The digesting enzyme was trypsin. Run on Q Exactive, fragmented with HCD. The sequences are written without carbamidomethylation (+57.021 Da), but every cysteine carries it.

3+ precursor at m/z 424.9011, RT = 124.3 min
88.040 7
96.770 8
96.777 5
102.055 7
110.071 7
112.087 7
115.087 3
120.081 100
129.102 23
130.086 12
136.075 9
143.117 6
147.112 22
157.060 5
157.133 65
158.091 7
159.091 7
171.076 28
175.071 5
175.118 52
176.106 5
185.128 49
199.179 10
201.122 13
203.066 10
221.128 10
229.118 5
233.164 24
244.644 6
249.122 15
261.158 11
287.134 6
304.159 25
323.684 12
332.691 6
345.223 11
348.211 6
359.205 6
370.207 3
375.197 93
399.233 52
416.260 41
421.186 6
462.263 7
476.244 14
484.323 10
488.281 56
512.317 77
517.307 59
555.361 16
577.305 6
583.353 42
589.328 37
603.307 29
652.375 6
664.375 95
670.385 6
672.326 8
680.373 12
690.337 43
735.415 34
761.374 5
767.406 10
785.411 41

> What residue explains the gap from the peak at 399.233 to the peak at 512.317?
Spacing 113.084 -> leucine or isoleucine (L/I), residue mass 113.084.

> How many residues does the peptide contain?
Peptide length = 11 residues.

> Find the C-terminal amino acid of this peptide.
That is arginine (R).

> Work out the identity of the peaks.
175.118 (y1), 304.159 (y2), 375.197 (y3), 488.281 (y4), 244.644 (y4(2+)), 603.307 (y5), 690.337 (y6), 761.374 (y7), 399.233 (b3), 512.317 (b4), 583.353 (b5), 670.385 (b6), 785.411 (b7), 158.091 (y1-17), 287.134 (y2-17), 672.326 (y6-18), 652.375 (b6-18), 767.406 (b7-18), 484.323 (a4), 555.361 (a5), 88.040 (D immonium), 102.055 (E immonium), 112.087 (R-17 immonium)

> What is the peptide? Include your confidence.
1. RLELASDLAER (0.99)
Further peaks fit a co-eluting peptide: LAFTAAVR/2 at m/z 424.75, with 185.128 (b2), 345.223 (y3), 416.260 (y4), 517.307 (y5), 664.375 (y6), 735.415 (y7)